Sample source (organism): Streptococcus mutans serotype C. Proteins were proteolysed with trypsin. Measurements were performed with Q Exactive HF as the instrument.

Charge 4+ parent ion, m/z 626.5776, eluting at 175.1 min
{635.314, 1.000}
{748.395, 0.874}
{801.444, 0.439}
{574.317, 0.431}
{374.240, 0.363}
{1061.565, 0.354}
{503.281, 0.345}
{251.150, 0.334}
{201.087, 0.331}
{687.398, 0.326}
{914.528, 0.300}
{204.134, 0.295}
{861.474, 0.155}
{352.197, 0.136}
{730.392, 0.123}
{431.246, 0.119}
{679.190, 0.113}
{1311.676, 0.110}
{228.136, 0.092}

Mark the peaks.
* 204.134 = y2 +GK
* 374.240 = y4 +GL
* 503.281 = y5 +E
* 574.317 = y6 +A
* 687.398 = y7 +L
* 801.444 = y8 +N
* 914.528 = y9 +L
* 251.150 = b2 +HL
* 352.197 = b3 +T
* 635.314 = b6 +PAD
* 748.395 = b7 +I
* 861.474 = b8 +L
* 431.246 = b8(2+)
* 1061.565 = b10 +AE
* 730.392 = b7-H2O
* 201.087 = AE internal
* 228.136 = LN internal

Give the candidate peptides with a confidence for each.
1. HLTPADILAEMSYFLNLAEGLGK (0.99)